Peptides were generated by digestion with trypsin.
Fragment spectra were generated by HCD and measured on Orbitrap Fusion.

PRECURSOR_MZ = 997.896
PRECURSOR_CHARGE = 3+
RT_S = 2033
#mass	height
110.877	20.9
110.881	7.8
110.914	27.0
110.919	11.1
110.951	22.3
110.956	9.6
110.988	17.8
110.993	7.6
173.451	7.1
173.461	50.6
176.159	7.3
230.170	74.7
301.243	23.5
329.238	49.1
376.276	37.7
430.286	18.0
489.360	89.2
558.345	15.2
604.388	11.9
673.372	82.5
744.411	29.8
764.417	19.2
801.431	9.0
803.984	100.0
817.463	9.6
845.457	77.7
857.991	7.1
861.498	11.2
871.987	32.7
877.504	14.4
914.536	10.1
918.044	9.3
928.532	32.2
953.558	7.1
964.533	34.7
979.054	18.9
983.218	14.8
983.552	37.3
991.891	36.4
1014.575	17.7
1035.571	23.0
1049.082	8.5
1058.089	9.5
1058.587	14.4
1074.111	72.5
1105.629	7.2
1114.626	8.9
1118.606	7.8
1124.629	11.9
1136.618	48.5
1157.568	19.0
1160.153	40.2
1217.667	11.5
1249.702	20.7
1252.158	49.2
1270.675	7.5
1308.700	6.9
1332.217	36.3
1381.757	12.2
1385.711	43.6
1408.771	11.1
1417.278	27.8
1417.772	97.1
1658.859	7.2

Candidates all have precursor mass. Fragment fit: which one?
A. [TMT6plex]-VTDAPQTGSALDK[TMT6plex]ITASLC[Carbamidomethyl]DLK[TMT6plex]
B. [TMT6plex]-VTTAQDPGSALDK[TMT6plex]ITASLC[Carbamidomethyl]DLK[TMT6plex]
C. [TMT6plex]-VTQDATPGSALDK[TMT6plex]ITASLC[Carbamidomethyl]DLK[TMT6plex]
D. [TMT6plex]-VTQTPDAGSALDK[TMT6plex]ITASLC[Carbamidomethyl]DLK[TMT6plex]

C, which is [TMT6plex]-VTQDATPGSALDK[TMT6plex]ITASLC[Carbamidomethyl]DLK[TMT6plex]. Series b and y, matched ions: 26 for A, 28 for B, 34 for C and 29 for D.

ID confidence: 0.99
Assignments: 230.170 -> cleaved tag, 301.243 -> a1, 329.238 -> b1, 376.276 -> y1, 430.286 -> b2, 489.360 -> y2, 558.345 -> b3, 604.388 -> y3, 673.372 -> b4, 744.411 -> b5, 764.417 -> y4, 803.984 -> y10 2+, 817.463 -> a6, 845.457 -> b6, 861.498 -> y11 2+, 871.987 -> b13 2+, 877.504 -> y5, 918.044 -> y12 2+, 928.532 -> b14 2+, 953.558 -> y13 2+, 964.533 -> y6, 979.054 -> b15 2+, 991.891 -> parent-H2O 3+, 1014.575 -> b16 2+, 1035.571 -> y7, 1049.082 -> b17-H2O 2+, 1058.089 -> b17 2+, 1058.587 -> b17 2+ isotope, 1074.111 -> y16 2+, 1105.629 -> b18-H2O 2+, 1114.626 -> b18 2+, 1118.606 -> y8-H2O, 1124.629 -> y17 2+, 1136.618 -> y8, 1160.153 -> y18 2+, 1217.667 -> y19 2+, 1249.702 -> y9, 1252.158 -> b20 2+, 1270.675 -> b11, 1308.700 -> b21 2+, 1332.217 -> y21 2+, 1385.711 -> b12